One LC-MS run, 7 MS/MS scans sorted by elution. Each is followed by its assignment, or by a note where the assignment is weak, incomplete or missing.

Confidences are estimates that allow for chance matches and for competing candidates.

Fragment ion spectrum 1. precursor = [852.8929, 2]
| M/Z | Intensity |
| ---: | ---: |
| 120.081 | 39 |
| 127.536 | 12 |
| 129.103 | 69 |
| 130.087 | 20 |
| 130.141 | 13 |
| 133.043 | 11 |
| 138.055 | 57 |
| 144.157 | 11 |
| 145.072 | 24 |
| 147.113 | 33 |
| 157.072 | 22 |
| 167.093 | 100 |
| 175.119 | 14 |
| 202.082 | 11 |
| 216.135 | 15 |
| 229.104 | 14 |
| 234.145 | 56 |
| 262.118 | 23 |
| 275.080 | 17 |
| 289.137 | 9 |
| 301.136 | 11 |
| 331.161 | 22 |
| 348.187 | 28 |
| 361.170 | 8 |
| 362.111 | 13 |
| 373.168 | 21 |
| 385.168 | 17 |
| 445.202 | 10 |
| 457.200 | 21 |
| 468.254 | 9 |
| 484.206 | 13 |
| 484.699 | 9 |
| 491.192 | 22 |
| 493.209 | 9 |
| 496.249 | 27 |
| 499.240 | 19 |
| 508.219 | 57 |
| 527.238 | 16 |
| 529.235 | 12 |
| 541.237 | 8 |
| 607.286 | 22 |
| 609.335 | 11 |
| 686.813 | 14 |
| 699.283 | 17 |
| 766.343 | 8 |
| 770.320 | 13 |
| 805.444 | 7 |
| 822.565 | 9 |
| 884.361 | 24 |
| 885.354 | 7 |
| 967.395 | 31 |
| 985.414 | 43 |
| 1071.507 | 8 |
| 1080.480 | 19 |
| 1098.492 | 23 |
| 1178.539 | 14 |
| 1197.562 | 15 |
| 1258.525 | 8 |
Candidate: FNAH[+57.0215]GDANTIVC[+57.0215]NSK - more likely than not, 75%; else other - less likely, 25%
Peak identities: y1-H2O (129.103), y4 (508.219), y2 (234.145), b9 (985.414), immonium F (120.081), y1 (147.113), b9-H2O (967.395), y3 (348.187), b8 (884.361), b2 (262.118), b10 (1098.492), y3-NH3 (331.161), y4-NH3 (491.192), y5 (607.286), y1-NH3 (130.087), b10-H2O (1080.480), a4 (499.240), b6 (699.283), int(C[+57.0215]N) (275.080), b4 (527.238), b11 (1197.562), y2-H2O (216.135), y11 (1178.539), y12++ (686.813), b9-H2O++ (484.206), int(C[+57.0215]NS) (362.111), b7 (770.320), immonium C(cam) (133.043), int(NS) (202.082), b9-NH3++ (484.699), b9++ (493.209), b10-NH3++ (541.237)

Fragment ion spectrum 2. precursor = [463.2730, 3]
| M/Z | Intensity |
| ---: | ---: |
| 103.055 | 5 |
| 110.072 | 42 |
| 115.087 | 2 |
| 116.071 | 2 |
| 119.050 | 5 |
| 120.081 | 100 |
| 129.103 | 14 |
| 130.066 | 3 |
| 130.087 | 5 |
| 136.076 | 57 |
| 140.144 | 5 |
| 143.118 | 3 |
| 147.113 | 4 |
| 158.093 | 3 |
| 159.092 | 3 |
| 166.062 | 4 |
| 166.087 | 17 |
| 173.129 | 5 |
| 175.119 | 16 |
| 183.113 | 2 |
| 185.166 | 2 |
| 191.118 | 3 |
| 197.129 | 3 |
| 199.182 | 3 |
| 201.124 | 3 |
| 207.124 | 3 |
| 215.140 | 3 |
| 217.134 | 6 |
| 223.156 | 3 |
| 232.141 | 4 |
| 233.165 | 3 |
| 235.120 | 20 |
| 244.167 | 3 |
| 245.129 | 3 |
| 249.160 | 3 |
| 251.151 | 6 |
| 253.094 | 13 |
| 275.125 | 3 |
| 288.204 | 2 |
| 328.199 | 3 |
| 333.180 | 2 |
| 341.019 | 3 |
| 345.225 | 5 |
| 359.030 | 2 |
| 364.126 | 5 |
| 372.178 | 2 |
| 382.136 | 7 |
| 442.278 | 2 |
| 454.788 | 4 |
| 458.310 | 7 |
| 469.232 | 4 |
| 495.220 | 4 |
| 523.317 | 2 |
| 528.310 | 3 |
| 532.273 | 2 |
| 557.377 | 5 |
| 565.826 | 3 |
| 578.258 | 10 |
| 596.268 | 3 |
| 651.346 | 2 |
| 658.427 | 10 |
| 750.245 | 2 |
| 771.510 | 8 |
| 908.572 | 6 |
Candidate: FPPHHLTVILGR isolated at M+1 - almost certain, 99%
Peak identities: immonium F (120.081), immonium H (110.072), int(PH) (235.120), y1 (175.119), y6 (658.427), y7 (771.510), y4 (458.310), int(HL) (251.151), a2 (217.134), y8 (908.572), y3 (345.225), int(TV-CO) (173.129), y5 (557.377), int(PPHH) (469.232), y2 (232.141), y8++ (454.788), y1-NH3 (158.093), int(HL-CO) (223.156), int(TV) (201.124), int(HH) (275.125), int(LT) (215.140), int(LT-H2O) (197.129), b2 (245.129), y3-NH3 (328.199), int(PH-CO) (207.124), y9++ (523.317), int(TV-H2O) (183.113), int(PHH) (372.178)

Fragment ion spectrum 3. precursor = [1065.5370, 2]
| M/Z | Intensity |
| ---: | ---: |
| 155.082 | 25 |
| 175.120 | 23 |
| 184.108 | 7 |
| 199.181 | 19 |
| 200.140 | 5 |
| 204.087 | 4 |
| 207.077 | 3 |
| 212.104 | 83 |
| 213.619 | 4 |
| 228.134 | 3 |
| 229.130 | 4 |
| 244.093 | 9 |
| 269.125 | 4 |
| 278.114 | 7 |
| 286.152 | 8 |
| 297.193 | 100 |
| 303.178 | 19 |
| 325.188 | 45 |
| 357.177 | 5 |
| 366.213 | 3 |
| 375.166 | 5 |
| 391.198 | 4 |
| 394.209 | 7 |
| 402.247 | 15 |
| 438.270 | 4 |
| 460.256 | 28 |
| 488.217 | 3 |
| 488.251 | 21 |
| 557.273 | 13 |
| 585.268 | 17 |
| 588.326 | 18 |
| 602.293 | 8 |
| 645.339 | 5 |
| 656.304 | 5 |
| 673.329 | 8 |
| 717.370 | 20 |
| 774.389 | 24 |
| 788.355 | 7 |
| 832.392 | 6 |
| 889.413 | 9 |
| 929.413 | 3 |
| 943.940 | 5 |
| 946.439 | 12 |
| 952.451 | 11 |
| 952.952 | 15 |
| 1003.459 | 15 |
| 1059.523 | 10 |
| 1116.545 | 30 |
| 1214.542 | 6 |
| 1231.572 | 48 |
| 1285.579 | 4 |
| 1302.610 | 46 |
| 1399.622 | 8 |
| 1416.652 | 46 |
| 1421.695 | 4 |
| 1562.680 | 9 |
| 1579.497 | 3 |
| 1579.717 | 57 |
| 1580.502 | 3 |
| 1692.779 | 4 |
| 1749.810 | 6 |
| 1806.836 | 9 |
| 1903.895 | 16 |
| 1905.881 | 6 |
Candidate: IIPGGIYNAD[+57.0215]LNDEWVQR - about even, 55%; else IIPGGIYNADLNDE[+57.0215]WVQR - less likely, 10%; else IIPGGIYNADLND[+57.0215]EWVQR - less likely, 5%; else other - less likely, 30%
Localization is not certain.
Peak identities for the first candidate: int(PGG) (212.104), y12 (1579.717), y9 (1231.572), y10 (1302.610), y11 (1416.652), int(IPGG) (325.188), int(PG) (155.082), y1 (175.120), int(PGGIY) (488.251), y5 (717.370), a2 (199.181), y2 (303.178), y4 (588.326), y16 (1903.895), y16++ 13C (952.952), y3 (402.247), y7 (946.439), y16++ (952.451), y8 (1059.523), y15 (1806.836), y12-NH3 (1562.680), int(AD[+57.0215]) (244.093), int(PGGIYN) (602.293), y2-NH3 (286.152), y11-NH3 (1399.622), int(YN) (278.114), y14 (1749.810), y6 (832.392), y9-NH3 (1214.542), int(AD[+57.0215]L) (357.177), y16-NH3++ (943.940), int(LN-CO) (200.140), int(IYN) (391.198), b5 (438.270), y10-NH3 (1285.579), y7-NH3 (929.413), int(LN) (228.134)

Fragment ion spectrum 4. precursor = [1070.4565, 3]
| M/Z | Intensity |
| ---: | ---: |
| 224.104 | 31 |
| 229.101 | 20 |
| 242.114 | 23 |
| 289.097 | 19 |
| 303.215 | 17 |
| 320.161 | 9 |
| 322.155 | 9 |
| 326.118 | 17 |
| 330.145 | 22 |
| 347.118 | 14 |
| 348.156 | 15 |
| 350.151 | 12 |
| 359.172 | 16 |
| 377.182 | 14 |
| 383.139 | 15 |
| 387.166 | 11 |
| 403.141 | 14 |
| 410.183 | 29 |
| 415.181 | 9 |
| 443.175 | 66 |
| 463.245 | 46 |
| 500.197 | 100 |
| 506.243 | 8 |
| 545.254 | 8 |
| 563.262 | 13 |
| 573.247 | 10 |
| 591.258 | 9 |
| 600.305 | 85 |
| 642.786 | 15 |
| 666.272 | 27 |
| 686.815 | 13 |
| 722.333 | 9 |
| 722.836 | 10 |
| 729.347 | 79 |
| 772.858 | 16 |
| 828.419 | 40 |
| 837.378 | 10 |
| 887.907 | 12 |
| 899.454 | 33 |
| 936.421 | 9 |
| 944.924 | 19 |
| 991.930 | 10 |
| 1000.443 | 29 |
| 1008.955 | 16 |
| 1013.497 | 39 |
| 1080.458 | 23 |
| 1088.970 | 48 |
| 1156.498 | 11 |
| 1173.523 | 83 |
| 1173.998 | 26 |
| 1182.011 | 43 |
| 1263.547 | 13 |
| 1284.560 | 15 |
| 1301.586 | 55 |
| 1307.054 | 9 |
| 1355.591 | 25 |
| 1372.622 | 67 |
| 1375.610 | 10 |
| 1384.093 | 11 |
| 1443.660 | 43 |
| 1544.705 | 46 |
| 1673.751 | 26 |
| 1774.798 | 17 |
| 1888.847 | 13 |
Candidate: C[+39.9949]IWGPSYWC[+57.0215]QNTETAAQC[+57.0215]NAVEHC[+57.0215]KR - more likely than not, 70%; else other - less likely, 30%
Peak identities: b4 (500.197), y4 (600.305), y9 (1173.523), y5 (729.347), y11 (1372.622), b3 (443.175), y10 (1301.586), y18++ (1088.970), y13 (1544.705), y3 (463.245), y12 (1443.660), y19++ (1182.011), y6 (828.419), y8 (1013.497), y7 (899.454), int(GPS-H2O) (224.104), y17-NH3++ (1000.443), b6-H2O (666.272), y14 (1673.751), y22++ (1355.591), int(GPS) (242.114), y18-NH3++ (1080.458), int(PSY-H2O) (330.145), a2 (229.101), y16++ (944.924), int(C[+57.0215]Q) (289.097), y2 (303.215), y15 (1774.798), y13++ (772.858), y17++ (1008.955), y10-NH3++ (642.786), int(PSY) (348.156), y10-NH3 (1284.560), int(C[+57.0215]QN) (403.141), int(WC[+57.0215]) (347.118), y16 (1888.847), y11++ (686.815), y20++ (1263.547), y15++ (887.907), int(YW) (350.151), y23++ (1384.093), y9-NH3 (1156.498), y12++ 13C (722.836), y14++ (837.378), int(YW-CO) (322.155), y21++ (1307.054), a3 (415.181), y12++ (722.333)

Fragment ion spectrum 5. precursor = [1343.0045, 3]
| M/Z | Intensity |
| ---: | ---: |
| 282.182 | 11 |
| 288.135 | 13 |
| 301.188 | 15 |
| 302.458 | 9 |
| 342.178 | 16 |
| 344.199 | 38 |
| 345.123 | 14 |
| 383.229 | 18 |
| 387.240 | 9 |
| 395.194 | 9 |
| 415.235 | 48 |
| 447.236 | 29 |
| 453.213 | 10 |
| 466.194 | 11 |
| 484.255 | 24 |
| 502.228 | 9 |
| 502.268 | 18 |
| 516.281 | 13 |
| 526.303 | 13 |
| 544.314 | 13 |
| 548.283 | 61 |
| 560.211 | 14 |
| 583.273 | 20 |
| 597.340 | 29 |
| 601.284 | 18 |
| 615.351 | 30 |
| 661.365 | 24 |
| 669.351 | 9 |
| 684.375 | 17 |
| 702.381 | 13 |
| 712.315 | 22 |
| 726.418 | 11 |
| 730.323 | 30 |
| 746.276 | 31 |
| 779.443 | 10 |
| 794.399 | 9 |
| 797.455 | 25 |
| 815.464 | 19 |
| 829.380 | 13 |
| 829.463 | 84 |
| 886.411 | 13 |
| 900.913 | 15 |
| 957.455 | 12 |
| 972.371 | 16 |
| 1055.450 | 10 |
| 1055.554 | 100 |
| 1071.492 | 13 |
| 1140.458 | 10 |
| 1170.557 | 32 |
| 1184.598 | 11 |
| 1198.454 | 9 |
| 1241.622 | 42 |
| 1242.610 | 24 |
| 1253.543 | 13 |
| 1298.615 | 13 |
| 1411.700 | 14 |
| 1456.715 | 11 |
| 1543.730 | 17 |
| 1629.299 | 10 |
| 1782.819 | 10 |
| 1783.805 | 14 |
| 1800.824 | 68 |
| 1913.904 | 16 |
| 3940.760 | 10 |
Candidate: VTPVFASIPSDTTVEVGANVQLPC[+57.0215]SSQGEPEPAITWNK isolated at M+1 - more likely than not, 80%; else VTPVFASIPSDTTVEVGAN[+0.9840]VQLPC[+57.0215]SSQGEPEPAITWNK - less likely, 5%
Either deamidation, or the instrument picked a heavier isotope.
Peak identities for the first candidate: y9 (1055.554), y7 (829.463), y16 (1800.824), y4 (548.283), y7++ (415.235), y11 (1241.622), int(PVF) (344.199), b6 (615.351), y3 (447.236), b6-H2O (597.340), b8-H2O (797.455), y5 (661.365), b8 (815.464), int(PSDTTV) (601.284), int(PAIT) (383.229), int(PVFAS) (502.268), y14 (1543.730), b7-H2O (684.375), int(NVQ) (342.178), y17 (1913.904), y16++ (900.913), int(PC[+57.0215]S) (345.123), int(PC[+57.0215]SSQ) (560.211), y16-NH3 (1783.805), int(TW) (288.135), b5 (544.314), b5-H2O (526.303), b7 (702.381), y17++ (957.455), int(PAI) (282.182), y10 (1184.598), y13 (1456.715), y16-H2O (1782.819), int(PEPA) (395.194)

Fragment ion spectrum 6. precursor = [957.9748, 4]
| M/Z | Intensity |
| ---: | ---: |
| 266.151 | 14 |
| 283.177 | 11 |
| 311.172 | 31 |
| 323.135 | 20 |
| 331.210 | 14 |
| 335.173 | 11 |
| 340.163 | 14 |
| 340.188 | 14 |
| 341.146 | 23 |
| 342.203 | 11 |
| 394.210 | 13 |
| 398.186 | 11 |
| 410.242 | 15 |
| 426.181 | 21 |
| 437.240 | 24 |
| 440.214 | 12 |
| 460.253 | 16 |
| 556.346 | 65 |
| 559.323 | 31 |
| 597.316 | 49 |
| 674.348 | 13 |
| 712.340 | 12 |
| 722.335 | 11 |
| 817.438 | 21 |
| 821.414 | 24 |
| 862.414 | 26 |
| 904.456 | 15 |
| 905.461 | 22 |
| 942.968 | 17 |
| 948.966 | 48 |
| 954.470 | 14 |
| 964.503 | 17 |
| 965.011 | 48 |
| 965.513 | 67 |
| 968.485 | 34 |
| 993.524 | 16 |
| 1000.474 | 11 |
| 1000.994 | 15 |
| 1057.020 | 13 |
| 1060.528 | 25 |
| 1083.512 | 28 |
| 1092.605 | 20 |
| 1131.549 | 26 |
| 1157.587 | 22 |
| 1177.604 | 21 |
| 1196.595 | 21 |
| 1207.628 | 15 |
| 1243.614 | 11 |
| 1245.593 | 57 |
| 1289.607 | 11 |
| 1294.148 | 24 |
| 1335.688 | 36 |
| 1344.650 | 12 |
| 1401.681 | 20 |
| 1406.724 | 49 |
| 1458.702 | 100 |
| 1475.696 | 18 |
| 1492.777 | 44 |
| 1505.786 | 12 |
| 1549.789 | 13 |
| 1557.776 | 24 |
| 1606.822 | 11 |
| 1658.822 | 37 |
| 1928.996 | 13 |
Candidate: LIDALESH[+57.0215]HDTWPPAC[+57.0215]PPLEPAKLEEIDGFFAR - less likely, 15%; else LIDALESHH[+57.0215]DTWPPAC[+57.0215]PPLEPAKLEEIDGFFAR - less likely, 15%; else other - more likely than not, 70%
Localization is not certain.
Peak identities for the first candidate: y17++ 13C (965.513), y5 (597.316), y17++ (965.011), y13 (1492.777), y9 (1083.512), y10 (1196.595), y21++ (1177.604), b12 (1475.696), y8 (954.470), y6 (712.340), b3 (342.203), b11 (1289.607)

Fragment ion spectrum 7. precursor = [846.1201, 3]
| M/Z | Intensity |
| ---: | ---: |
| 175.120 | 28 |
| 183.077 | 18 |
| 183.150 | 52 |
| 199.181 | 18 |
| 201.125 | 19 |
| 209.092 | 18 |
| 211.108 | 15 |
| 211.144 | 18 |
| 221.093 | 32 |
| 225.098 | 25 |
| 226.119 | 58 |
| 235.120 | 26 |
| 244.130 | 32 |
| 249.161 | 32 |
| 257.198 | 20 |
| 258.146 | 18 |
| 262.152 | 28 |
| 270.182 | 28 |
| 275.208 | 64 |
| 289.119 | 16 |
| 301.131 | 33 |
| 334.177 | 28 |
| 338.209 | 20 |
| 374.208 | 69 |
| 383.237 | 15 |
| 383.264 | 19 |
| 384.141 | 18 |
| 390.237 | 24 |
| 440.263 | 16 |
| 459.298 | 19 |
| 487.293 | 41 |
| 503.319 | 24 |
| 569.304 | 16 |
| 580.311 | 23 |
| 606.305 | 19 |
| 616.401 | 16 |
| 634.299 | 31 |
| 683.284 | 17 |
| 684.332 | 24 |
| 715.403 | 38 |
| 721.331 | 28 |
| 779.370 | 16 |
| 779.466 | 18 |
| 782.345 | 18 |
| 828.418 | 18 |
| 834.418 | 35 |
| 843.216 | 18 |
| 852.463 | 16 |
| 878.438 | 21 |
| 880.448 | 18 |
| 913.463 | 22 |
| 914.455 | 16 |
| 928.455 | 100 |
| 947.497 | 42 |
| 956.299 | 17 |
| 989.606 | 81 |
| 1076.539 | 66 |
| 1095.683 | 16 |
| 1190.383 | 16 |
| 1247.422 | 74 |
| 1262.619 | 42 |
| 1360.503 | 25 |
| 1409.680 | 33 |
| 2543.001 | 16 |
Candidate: YGLYHSLLEWFHPLYLLDKK isolated at M+1 - almost certain, 99%
Peak identities: y8 (989.606), int(PLY) (374.208), b9 (1076.539), y2 (275.208), b8 (947.497), b10 (1262.619), int(PLYL) (487.293), int(PLYLLD) (715.403), b7 (834.418), b11 (1409.680), b2 (221.093), b5 (634.299), b6 (721.331), b3 (334.177), y3 (390.237), y4 (503.319), y2-H2O (257.198), a5 (606.305), y6 (779.466), y5 (616.401)

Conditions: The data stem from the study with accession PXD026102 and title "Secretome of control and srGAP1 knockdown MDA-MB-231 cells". Sample: Homo sapiens. Sample conditions: strain: MDA-MB-231; material: conditioned medium (secretome); health: breast cancer; time: 48 h conditioning. Protein digestion was performed with trypsin. The instrument in this experiment was Q Exactive HF.